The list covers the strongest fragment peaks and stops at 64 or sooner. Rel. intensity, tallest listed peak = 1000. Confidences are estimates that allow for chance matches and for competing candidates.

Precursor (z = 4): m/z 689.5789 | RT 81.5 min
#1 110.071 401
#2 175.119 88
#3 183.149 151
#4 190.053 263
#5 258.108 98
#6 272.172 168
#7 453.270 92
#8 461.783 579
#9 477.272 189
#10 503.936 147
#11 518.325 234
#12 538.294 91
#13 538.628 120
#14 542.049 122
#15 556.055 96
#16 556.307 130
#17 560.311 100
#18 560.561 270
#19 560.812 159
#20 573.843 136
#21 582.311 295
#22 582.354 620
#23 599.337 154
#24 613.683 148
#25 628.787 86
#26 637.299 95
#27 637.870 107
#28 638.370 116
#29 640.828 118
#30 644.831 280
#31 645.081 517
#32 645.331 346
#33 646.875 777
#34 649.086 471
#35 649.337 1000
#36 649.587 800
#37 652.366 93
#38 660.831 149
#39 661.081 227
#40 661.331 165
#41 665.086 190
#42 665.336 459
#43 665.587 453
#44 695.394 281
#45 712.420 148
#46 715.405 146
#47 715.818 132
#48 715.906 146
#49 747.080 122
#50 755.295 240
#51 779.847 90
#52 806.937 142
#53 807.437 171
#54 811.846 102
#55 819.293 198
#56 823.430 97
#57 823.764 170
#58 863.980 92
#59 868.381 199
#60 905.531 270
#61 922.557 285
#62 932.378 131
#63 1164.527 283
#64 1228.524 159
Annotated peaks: 175.119: y1+, 272.172: y2+, 599.337: y5+, 712.420: y6+, 922.557: y8+, 461.783: y8++, 518.325: y9++, 582.354: y10++, 646.875: y11++, 715.405: y12++, 477.272: y12+++, 190.053: b1+, 819.293: b6+, 932.378: b7+, 1164.527: b19++, 582.311: y5-NH3+, 695.394: y6-NH3+, 905.531: y8-NH3+, 453.270: y8-NH3++, 573.843: y10-NH3++, 637.870: y11-H2O++, 806.937: y14-H3PO4++, 755.295: b6-CH4SO+, 1228.524: b10-H3PO4+, 811.846: b13-H3PO4++, 868.381: b14-H3PO4++, 665.086: p-H3PO4++++, 258.108: internal-EQ, 110.071: imm(H), 638.370: y11-H2O++ 13C, 665.336: p-H3PO4++++ 13C, 665.587: p-H3PO4++++ 13C2, 715.906: y12++ 13C, 807.437: y14-H3PO4++ 13C
Putative peptide: (+42.01)-M(+15.99)DDQRDLIS(+79.97)NHEQLPILGNRPR
Assignment confidence: confident
Modifications: acetylation on the N-terminus, oxidation on M1 and phosphorylation on S9 | Theoretical neutral mass: 2754.2909 Da | Mass error: -1.6 ppm | Backbone bonds with an ion: 13 of 21 | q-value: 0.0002 | Protein's organism: Mus musculus | Neutral mass: 2754.286 Da | Order taken from the database: D2-D6, I8-N10, P15-I16, G18-N19

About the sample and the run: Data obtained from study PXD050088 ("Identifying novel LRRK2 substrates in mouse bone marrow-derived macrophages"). Organism of origin: Mus musculus. The sample: material: bone marrow-derived macrophages. Peptides were produced with trypsin as the protease. The instrument was Orbitrap Eclipse, and the fragmentation method was HCD.